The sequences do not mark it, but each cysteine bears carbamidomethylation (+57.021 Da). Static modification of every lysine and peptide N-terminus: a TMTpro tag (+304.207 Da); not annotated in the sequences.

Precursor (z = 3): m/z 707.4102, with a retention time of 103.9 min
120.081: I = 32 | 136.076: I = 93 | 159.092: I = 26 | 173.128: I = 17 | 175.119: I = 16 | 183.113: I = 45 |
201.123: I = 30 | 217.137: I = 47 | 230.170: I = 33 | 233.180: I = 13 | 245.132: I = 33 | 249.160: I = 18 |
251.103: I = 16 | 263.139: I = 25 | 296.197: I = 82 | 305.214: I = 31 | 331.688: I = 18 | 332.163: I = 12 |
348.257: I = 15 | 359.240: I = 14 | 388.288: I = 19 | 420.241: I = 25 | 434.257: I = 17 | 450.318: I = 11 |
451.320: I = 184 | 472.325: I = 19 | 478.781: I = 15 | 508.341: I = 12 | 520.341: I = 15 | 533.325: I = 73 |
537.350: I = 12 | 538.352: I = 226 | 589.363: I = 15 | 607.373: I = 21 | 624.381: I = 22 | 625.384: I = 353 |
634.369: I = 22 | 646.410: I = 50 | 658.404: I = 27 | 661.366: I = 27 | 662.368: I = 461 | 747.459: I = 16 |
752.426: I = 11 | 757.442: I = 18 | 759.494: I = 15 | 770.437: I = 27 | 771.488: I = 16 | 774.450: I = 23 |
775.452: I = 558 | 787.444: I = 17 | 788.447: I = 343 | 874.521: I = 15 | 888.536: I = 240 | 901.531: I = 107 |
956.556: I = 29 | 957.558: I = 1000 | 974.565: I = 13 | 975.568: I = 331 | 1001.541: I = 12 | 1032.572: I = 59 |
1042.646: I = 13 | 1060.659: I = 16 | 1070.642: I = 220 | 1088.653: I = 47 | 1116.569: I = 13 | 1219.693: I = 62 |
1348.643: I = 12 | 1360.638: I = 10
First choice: DLEILSIMLYSSK
Reliability: near certain, 99%
Mods: only the fixed ones; Error: -0.4 ppm; Matched intensity: 87%; Cleavages seen: 12 of 12; Species: Rattus norvegicus; Residues whose order the peaks leave open: none
Peak labels: {"451.320": "y1", "538.352": "y2", "625.384": "y3", "788.447": "y4", "901.531": "y5", "1032.572": "y6", "420.241": "b1", "533.325": "b2", "662.368": "b3", "775.452": "b4", "888.536": "b5", "975.568": "b6", "1088.653": "b7", "1219.693": "b8", "520.341": "y2-H2O", "607.373": "y3-H2O", "770.437": "y4-H2O", "757.442": "b4-H2O", "957.558": "b6-H2O", "1070.642": "b7-H2O", "634.369": "a3", "747.459": "a4", "1060.659": "a7", "173.128": "LS-CO internal", "183.113": "LS-H2O internal", "201.123": "LS internal", "217.137": "IM-CO internal", "245.132": "IM internal", "251.103": "YS internal", "332.163": "SIM internal", "136.076": "Imm-Y", "305.214": "tag ion"}

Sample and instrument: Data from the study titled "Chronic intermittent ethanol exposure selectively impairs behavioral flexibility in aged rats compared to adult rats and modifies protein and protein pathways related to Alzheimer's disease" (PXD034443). The sample was taken from Rattus norvegicus. Conditions of this sample: material: hippocampus; time: young adult (8 weeks old at start); tmt mix: ethanol gavage and water gavage rats; fraction: 16. The peptides result from digestion with trypsin. The measurements were made on Q Exactive HF.